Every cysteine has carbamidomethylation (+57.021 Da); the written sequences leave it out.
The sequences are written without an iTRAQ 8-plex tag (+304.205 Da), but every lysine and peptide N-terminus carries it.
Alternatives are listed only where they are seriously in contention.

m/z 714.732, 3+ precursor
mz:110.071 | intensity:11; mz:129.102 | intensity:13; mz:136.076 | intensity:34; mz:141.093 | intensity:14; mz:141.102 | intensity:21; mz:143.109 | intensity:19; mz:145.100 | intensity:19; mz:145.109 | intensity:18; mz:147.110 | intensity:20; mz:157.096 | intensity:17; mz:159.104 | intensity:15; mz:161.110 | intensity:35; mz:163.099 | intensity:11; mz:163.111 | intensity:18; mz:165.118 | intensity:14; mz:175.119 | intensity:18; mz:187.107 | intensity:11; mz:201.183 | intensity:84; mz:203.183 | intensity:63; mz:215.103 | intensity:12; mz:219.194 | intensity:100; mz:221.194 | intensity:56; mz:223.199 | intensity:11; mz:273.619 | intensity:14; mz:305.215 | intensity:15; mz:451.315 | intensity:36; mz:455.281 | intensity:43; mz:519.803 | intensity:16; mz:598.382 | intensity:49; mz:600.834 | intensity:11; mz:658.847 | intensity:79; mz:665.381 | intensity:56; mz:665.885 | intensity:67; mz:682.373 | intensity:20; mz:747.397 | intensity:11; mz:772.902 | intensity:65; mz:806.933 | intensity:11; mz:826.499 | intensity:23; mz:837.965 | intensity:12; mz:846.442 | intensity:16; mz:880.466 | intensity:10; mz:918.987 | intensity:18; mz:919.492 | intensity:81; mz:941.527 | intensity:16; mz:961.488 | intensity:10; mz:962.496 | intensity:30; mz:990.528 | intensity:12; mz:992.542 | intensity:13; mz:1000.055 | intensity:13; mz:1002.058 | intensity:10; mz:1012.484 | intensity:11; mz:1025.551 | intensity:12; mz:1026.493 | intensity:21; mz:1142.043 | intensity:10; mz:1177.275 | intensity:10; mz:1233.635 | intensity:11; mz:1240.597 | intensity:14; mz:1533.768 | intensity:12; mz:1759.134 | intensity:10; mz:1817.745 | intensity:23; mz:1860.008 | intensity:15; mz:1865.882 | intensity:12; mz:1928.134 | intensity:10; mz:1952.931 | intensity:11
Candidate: GKDEYDLDFK
Chance of being right: 0.99
Other contenders: none close
Modified residues: only the fixed ones
Formula: C76[13C]21H152N21[15N]3O29
Explained intensity: 26%
Neutral mass: 2141.174 Da
Peak annotations: 136.08 imm. Y; 305.22 whole tag; 451.32 y1; 455.28 b3^2; 519.80 b4^2; 598.38 y2; 658.85 b6^2; 772.90 b8^2; 826.50 y4; 846.44 b9^2; 941.53 y5; 1233.64 y7

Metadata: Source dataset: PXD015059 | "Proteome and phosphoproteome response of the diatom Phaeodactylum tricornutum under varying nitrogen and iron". In terms of species, the sample is from Phaeodactylum tricornutum. Sample details: material: cells; fraction: fraction 1. Run on LTQ Orbitrap Velos.